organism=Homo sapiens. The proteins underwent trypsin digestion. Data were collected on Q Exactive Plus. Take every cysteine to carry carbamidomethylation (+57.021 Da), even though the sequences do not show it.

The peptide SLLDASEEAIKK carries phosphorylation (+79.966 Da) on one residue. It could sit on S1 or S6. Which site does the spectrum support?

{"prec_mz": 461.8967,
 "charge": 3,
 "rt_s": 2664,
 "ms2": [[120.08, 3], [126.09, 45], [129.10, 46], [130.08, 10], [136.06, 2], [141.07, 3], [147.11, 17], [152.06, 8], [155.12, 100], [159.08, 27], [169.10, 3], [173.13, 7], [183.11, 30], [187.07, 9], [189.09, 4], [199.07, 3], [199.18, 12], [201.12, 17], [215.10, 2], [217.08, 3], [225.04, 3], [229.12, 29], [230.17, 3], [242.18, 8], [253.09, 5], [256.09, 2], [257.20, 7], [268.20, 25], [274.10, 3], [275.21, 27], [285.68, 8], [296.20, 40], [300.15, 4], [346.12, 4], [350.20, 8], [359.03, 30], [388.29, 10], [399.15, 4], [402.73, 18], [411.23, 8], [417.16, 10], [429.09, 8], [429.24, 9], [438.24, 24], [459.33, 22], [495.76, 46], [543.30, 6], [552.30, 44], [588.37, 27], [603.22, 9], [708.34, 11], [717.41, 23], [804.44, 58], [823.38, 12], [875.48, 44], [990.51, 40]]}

With the modification on S1 there is a fit to y9²⁺ at 495.76, y7 at 804.44 and y8 at 875.48; with it on S6 there is not. It sits on S1: S[Phospho]LLDASEEAIKK.

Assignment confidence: 99%
Peak annotations: 147.11 is y1 | 275.21 is y2 | 388.29 is y3 | 459.33 is y4 | 230.17 is y4²⁺ | 588.37 is y5 | 717.41 is y6 | 804.44 is y7 | 402.73 is y7²⁺ | 875.48 is y8 | 438.24 is y8²⁺ | 990.51 is y9 | 495.76 is y9²⁺ | 552.30 is y10²⁺ | 129.10 is y1-H2O | 130.08 is y1-NH3 | 257.20 is y2-H2O | 285.68 is y5-H2O²⁺ | 350.20 is y6-H2O²⁺ | 543.30 is y10-H2O²⁺ | 183.11 is b2-H3PO4 | 296.20 is b3-H3PO4 | 411.23 is b4-H3PO4 | 253.09 is a2 | 429.24 is p-H3PO4³⁺ | 141.07 is internal-AS-H2O | 159.08 is internal-AS | 187.07 is internal-DA | 189.09 is internal-SE-CO | 199.07 is internal-SE-H2O | 201.12 is internal-LD-CO | 217.08 is internal-SE | 229.12 is internal-LD | 242.18 is internal-IK | 256.09 is internal-DAS-H2O | 274.10 is internal-DAS | 300.15 is internal-LDA | 346.12 is internal-SEE | 417.16 is internal-ASEE